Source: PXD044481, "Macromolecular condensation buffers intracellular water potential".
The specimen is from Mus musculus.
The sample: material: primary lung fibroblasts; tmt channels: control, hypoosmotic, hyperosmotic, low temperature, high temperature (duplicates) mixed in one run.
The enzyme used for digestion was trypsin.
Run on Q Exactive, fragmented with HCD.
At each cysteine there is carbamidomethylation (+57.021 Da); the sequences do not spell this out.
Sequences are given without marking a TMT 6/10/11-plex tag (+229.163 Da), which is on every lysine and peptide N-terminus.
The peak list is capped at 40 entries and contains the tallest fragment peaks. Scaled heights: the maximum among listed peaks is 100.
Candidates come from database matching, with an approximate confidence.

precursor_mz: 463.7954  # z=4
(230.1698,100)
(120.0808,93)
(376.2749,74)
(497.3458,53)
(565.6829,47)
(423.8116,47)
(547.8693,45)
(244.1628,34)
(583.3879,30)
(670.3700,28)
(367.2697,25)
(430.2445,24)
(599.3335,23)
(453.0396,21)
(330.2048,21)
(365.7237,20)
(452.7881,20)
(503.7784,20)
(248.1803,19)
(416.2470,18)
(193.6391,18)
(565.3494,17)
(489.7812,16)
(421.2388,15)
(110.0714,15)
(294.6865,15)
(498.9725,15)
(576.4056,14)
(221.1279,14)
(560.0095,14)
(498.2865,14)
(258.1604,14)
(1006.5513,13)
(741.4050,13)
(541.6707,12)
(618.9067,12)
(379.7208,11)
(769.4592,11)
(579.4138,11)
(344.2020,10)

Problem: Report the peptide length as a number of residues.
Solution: Length: 10 residues.

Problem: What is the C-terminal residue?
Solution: It is lysine (K).

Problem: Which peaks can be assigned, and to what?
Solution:
mz,ion
120.0808,imm. F
193.6391,b1++
230.1698,whole tag
258.1604,b2++
344.2020,b4++
367.2697,y2++
376.2749,y1
379.7208,b5++
421.2388,b6-H2O++
423.8116,y3++
430.2445,b6++
497.3458,y4++
498.2865,b2-NH3
503.7784,b7++
547.8693,y5++
583.3879,y6++
599.3335,b3-NH3
618.9067,y7++
670.3700,b4-NH3
741.4050,b5-NH3
1006.5513,b7

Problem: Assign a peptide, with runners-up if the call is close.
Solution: RETAATFLKK
ID confidence: very strong, 99%

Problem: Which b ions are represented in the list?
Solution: b1, b2, b4, b5, b6 and b7.

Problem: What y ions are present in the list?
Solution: y1, y2, y3, y4, y5, y6 and y7.